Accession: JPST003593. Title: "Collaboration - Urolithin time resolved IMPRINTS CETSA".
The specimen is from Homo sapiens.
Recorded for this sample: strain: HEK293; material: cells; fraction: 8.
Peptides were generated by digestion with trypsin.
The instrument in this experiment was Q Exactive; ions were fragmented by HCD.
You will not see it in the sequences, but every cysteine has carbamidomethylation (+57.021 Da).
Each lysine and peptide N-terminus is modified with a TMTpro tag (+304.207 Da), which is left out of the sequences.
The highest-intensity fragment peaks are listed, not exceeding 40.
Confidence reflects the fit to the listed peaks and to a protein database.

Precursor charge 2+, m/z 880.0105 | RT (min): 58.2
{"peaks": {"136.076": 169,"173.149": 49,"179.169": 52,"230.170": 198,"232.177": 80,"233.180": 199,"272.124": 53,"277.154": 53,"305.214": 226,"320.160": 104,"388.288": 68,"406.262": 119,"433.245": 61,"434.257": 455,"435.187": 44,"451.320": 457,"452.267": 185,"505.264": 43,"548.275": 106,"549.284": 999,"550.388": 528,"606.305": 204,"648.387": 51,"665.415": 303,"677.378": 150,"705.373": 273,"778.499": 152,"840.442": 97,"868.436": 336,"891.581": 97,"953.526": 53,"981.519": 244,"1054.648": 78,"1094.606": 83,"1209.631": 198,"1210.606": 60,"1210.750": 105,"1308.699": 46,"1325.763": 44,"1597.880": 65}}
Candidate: EN[Deamidated]GVYLIDVK
Confidence: 0.99
Modifications: deamidation on N2
Chemical formula: C68[13C]14H133N13[15N]4O24
Calculated mass: 1758.0060 Da
Share of listed intensity explained: 83%
Backbone bonds with an ion: 9 of 9
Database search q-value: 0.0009
Neutral mass: 1758.006 Da
Stretches of unproven order: none
Explained peaks:
b2: 549.284
y2: 550.388
y1: 451.320
b1: 434.257
b5: 868.436
y3: 665.415
b4: 705.373
b6: 981.519
tag ion: 305.214
b3: 606.305
b8: 1209.631
immonium Y: 136.076
y4: 778.499
a4: 677.378
a1: 406.262
internal GVY: 320.160
y5: 891.581
a5: 840.442
b7: 1094.606
y6: 1054.648
internal GVYL: 433.245
internal YL: 277.154
internal N[Deamidated]GV: 272.124
a6: 953.526
y3-NH3: 648.387
b9: 1308.699
y9: 1325.763
internal N[Deamidated]GVY: 435.187
internal YLID: 505.264